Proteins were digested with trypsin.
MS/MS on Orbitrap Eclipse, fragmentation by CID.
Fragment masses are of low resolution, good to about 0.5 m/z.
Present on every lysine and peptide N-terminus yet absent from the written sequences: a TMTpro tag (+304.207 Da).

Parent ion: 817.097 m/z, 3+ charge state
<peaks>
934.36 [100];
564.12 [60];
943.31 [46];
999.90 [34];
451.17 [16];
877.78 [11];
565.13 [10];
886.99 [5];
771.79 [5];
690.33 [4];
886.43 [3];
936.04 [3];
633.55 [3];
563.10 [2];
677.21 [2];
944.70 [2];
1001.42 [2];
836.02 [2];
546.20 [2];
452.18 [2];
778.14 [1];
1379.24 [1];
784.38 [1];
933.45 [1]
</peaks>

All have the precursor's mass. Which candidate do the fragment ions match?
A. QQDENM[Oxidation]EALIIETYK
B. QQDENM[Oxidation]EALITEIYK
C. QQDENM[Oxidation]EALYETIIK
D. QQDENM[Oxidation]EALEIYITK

Option C.

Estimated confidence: very strong
Interpreted peaks: 451.17 is y1 | 452.18 is y1 M+1 | 564.12 is y2 | 565.13 is y2 M+1 | 633.55 is b8++ | 677.21 is y3 | 690.33 is b9++ | 771.79 is b10++ | 877.78 is b12-H2O++ | 934.36 is b13-H2O++ | 943.31 is b13++ | 999.90 is b14++